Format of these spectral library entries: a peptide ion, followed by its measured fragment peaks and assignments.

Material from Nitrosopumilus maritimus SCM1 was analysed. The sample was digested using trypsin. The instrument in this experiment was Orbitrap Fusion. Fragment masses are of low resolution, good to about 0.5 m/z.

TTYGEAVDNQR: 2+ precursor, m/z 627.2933
[130.1,212]|[136.1,545] <imm. Y>|[157.1,98] <y1-H2O+>|[175.1,322] <y1+ or a2+>
[185.1,93] <b2-H2O+>|[193.2,34]|[203.1,247] <b2+>|[221.2,115]
[237.1,72]|[239.2,38]|[258.2,43]|[265.2,38]
[303.2,37] <y2+>|[304.2,46]|[322.1,36]|[348.2,164] <b3-H2O+>
[350.2,122]|[357.2,37]|[417.3,254] <y3+>|[418.2,53] <y3+ isotope>
[421.2,93]|[517.8,53]|[526.2,115] <y9++>|[526.7,47]
[532.3,411] <y4+>|[533.3,102] <y4+ isotope>|[535.2,34]|[587.2,36]
[596.3,46]|[631.4,352] <y5+>|[632.4,131] <y5+ isotope>|[702.4,649] <y6+>
[703.5,164] <y6+ isotope>|[831.5,278] <y7+>|[832.4,99] <y7+ isotope>|[871.4,42] <y8-NH3+>
[888.5,999] <y8+>|[889.5,469] <y8+ isotope>|[1051.6,666] <y9+>|[1052.5,476] <y9+ isotope>
Probability: 99%

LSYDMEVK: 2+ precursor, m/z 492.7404
[102.1,152]|[120.1,302]|[129.2,347] <y1-H2O+>|[130.1,148]
[136.1,703] <imm. Y>|[147.1,260] <y1+>|[155.2,135]|[171.1,213]
[173.2,500] <a2+>|[175.2,211]|[183.1,290] <b2-H2O+>|[201.2,673] <b2+>
[211.2,137]|[217.2,138]|[229.2,287] <y2-NH3+>|[246.2,358] <y2+>
[247.2,253]|[261.1,128]|[312.3,181]|[375.3,122] <y3+>
[376.2,190]|[378.8,566]|[379.3,269]|[441.8,258]
[506.3,280] <y4+>|[507.3,132]|[539.3,179]|[546.4,249]
[621.4,459] <y5+>|[622.3,160] <y5+ isotope>|[626.2,149]|[638.4,166]
[659.5,207]|[691.5,132]|[756.5,770]|[757.5,283]
[784.4,863] <y6+>|[785.5,665]|[871.5,999] <y7+>|[872.5,744]
Probability: 99%

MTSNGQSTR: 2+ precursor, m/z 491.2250
[160.1,750]|[204.2,323]|[221.9,486]|[239.2,322]
[266.9,272]|[275.7,760]|[302.1,427] <b3-H2O+>|[303.1,297]
[316.2,603]|[334.0,539]|[352.4,999]|[363.3,409] <y3+>
[367.7,490]|[371.2,328]|[373.7,313]|[376.2,291]
[377.1,274]|[399.5,334]|[401.1,399]|[406.2,573]
[409.9,267]|[413.2,455]|[414.0,373]|[422.5,347]
[427.0,352]|[436.0,458]|[473.6,782]|[474.0,519]
[488.8,307]|[518.9,341]|[548.0,329] <y5+>|[647.9,306]
[662.3,338] <y6+>|[732.9,364]|[749.3,892] <y7+>|[750.3,542] <y7+ isotope>
[850.4,963] <y8+>|[851.4,367] <y8+ isotope>|[860.2,290]|[861.4,265]
Probability: 99%

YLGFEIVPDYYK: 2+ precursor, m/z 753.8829
[136.1,683]|[157.2,589]|[159.0,265]|[183.1,221]
[185.2,342]|[186.1,217]|[187.1,170]|[249.2,738] <a2+>
[277.2,345] <b2+>|[301.2,166]|[334.2,279] <b3+>|[447.3,188]
[456.3,634]|[473.2,179] <y3+>|[634.1,172]|[670.5,287]
[671.7,158]|[682.5,182]|[685.4,768] <y5+>|[686.3,393] <y5+ isotope>
[757.4,293]|[765.4,180]|[783.6,229]|[784.5,452] <y6+>
[836.4,164]|[897.5,250] <y7+>|[913.6,171]|[914.5,179]
[949.9,220]|[958.0,194]|[967.6,999]|[968.6,296]
[1007.1,439]|[1007.5,280]|[1026.5,308] <y8+>|[1036.6,182]
[1099.6,227]|[1107.7,300]|[1230.6,608] <y10+>|[1231.6,334] <y10+ isotope>
Probability: 99%